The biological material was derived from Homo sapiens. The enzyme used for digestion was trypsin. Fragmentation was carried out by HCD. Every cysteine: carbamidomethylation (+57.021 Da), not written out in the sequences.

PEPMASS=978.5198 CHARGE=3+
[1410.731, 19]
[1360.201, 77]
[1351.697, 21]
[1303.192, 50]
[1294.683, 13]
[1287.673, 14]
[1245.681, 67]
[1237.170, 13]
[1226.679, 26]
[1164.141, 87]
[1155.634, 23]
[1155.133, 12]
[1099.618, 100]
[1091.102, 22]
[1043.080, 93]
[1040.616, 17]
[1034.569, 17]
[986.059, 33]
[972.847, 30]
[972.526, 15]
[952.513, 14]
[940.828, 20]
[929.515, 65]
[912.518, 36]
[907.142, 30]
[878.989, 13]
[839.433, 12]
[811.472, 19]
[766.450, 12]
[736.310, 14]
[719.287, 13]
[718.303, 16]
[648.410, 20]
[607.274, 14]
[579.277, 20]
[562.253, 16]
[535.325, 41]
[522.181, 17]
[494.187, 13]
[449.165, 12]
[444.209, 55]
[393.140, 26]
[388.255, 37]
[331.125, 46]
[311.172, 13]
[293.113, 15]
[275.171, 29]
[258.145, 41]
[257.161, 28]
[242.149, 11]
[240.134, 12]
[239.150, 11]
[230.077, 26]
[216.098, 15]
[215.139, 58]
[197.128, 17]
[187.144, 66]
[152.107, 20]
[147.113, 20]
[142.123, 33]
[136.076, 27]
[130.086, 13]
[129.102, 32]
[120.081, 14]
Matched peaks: 147.113 y1 +K, 275.171 y2 +Q, 388.255 y3 +L, 535.325 y4 +F, 648.410 y5 +L, 811.472 y6 +Y, 912.518 y7 +T, 1040.616 y8 +K, 1226.679 y10 +GE, 878.989 y14²⁺, 929.515 y15²⁺ +T, 986.059 y16²⁺ +I, 1043.080 y17²⁺ +N, 1099.618 y18²⁺ +L, 1164.141 y19²⁺ +E, 1245.681 y20²⁺ +Y, 1303.192 y21²⁺ +D, 1360.201 y22²⁺ +N, 907.142 y22³⁺, 1410.731 y23²⁺ +T, 940.828 y23³⁺, 215.139 b2 +LT, 444.209 b4 +ND, 607.274 b5 +Y, 736.310 b6 +E, 129.102 y1-H2O, 130.086 y1-NH3, 257.161 y2-H2O, 258.145 y2-NH3, 1034.569 y17-NH3²⁺, 1091.102 y18-NH3²⁺, 1155.133 y19-H2O²⁺, 1155.634 y19-NH3²⁺, 1237.170 y20-NH3²⁺, 1294.683 y21-NH3²⁺, 1351.697 y22-NH3²⁺, 197.128 b2-H2O, 311.172 b3-H2O, 718.303 b6-H2O, 719.287 b6-NH3, 187.144 a2, 579.277 a5, 972.847 prec-NH3³⁺, 216.098 TN internal, 230.077 ND internal, 242.149 LQ internal, 293.113 YE internal, 331.125 TND internal, 393.140 NDY internal, 494.187 TNDY internal, 522.181 NDYE internal, 120.081 F immonium, 136.076 Y immonium
Hits:
* LTNDYELNITNRLFGEKTYLFLQK (confident, 99%)
Modifications: none
Elemental formula: C135H209N33O40
Error: +1.4 ppm
Cleavages seen: 19 of 23
Source protein: Serpin B13 (SERPINB13, Q9UIV8)
Observed mass: 2932.538 Da
Stretches of unproven order: N11-F14, G15-E16